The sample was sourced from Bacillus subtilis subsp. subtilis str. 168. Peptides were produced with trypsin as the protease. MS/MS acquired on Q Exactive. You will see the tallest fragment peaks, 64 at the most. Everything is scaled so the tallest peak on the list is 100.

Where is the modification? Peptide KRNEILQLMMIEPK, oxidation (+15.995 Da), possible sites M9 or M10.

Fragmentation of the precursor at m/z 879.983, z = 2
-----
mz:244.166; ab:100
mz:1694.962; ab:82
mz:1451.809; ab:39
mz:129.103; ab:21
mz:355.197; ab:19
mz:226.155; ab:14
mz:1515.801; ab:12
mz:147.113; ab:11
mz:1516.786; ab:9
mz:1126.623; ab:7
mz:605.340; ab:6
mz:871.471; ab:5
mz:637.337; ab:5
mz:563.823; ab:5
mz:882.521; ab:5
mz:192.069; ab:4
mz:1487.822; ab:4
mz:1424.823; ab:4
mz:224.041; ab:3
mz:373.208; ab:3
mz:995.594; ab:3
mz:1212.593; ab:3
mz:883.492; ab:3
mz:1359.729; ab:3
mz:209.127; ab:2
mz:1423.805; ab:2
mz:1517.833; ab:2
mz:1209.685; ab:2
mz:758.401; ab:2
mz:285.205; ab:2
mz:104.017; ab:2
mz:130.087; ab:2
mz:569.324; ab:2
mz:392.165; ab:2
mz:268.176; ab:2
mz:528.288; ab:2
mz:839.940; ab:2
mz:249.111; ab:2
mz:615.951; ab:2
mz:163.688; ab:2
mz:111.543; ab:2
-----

The modified site is M10, giving KRNEILQLMM[Oxidation]IEPK. When tested against b9 2+ at 563.823 and b9 at 1126.623, the placement at M10 holds and the placement at M9 does not.

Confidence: confident, 98%
Peak annotations: 244.166 = y2 | 1451.809 = b12-CH4SO | 129.103 = y1-H2O | 355.197 = y3-H2O | 226.155 = y2-H2O | 1515.801 = b12 | 147.113 = y1 | 1126.623 = b9 | 871.471 = p-NH3 2+ | 637.337 = b10 2+ | 563.823 = b9 2+ | 882.521 = b7 | 373.208 = y3 | 995.594 = b8 | 758.401 = b12 2+ | 285.205 = b2 | 130.087 = y1-NH3 | 392.165 = int(LMM[Oxidation]) | 268.176 = b2-NH3 | 528.288 = b4